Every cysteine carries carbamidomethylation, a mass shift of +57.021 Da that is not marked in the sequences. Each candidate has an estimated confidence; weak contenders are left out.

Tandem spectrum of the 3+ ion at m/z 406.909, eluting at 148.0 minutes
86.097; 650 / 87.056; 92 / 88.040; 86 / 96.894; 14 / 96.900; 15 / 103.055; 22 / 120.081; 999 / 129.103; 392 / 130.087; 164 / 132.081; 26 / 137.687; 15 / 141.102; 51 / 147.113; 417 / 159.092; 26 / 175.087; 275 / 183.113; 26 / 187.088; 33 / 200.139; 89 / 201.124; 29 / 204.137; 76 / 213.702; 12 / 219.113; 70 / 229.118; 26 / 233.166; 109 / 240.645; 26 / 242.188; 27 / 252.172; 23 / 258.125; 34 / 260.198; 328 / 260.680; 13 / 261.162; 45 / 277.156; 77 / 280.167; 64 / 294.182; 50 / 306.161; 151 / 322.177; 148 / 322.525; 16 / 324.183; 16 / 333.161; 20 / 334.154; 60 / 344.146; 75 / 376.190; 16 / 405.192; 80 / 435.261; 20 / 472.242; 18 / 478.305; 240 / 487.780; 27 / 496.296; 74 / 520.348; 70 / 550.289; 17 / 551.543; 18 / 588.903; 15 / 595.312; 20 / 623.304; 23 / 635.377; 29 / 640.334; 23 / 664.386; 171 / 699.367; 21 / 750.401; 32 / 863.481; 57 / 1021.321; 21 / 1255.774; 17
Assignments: 147.113 = y(1) +K, 260.198 = y(2) +L, 204.137 = y(3)++ +F, 520.348 = y(4) +L, 260.680 = y(4)++, 635.377 = y(5) +D, 750.401 = y(6) +D, 863.481 = y(7) +L, 496.296 = y(8)++ +K, 699.367 = b(6), 129.103 = y(1)-H2O, 130.087 = y(1)-NH3, 242.188 = y(2)-H2O, 487.780 = y(8)-NH3++, 87.056 = a(1), 200.139 = a(2), 201.124 = internal LD-CO, 229.118 = internal LD, 233.166 = internal LF-CO, 261.162 = internal LF, 344.146 = internal LDD, 376.190 = internal DLF, 472.242 = internal KLDD, 86.097 = immonium L/I, 88.040 = immonium D, 120.081 = immonium F
Ranked matches: {"NLKLDDLFLK": "near certain, 99%"}
PTMs: none
Formula: C57H95N13O16
Monoisotopic mass: 1217.7020 Da
Share of listed intensity explained: 67%
Source protein: Leucine-rich PPR motif-containing protein, mitochondrial (Lrpprc, Q6PB66)
Position in protein: 1346-1355
Organism: Mus musculus
Neutral mass: 1217.705 Da
Stretches of unproven order: N1-L2

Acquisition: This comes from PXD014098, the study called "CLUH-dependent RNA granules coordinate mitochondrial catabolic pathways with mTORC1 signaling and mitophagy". Sample organism: Mus musculus. Conditions of this sample: material: primary hepatocytes; genotype: liver-specific Cluh knockout. Digestion: trypsin. Precursors were fragmented using HCD; instrument: Q Exactive.